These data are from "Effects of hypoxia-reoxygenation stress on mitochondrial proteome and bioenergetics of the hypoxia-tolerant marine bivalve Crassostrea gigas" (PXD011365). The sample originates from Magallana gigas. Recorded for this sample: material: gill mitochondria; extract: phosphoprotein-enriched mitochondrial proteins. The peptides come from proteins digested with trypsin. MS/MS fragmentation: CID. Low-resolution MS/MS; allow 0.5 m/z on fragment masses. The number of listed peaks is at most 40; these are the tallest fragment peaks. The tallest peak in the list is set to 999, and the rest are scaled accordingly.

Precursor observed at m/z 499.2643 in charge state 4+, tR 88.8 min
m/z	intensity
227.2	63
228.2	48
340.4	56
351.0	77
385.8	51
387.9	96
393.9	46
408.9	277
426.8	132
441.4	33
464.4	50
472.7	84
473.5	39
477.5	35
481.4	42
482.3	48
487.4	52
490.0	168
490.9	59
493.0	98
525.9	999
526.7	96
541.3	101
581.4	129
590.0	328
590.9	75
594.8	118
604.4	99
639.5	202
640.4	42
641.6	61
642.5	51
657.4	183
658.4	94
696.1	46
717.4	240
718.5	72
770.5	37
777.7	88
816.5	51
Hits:
  LVDIYIVQPVLC(cam)HHC(cam)K (high)
Formula: C90H144N24O23S2 | Calculated mass: 1993.0278 Da | Precursor mass error: +0.2 ppm | Share of listed intensity explained: 63% | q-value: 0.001 | Taxon: Magallana gigas | Observed mass: 1993.028 Da
Ions assigned: y8^2 = 525.9, y9^2 = 590.0, b7^2 = 408.9, b6 = 717.4, y10^2 = 639.5, y10^3 = 426.8, y4 or y9-NH3^2 = 581.4, y14^3 = 594.8, b5 = 604.4, y12^2 = 777.7, b8^2 = 472.7, b6+i = 718.5, b7 = 816.5, y11^2 = 696.1, y7^2 = 477.5, b4 = 441.4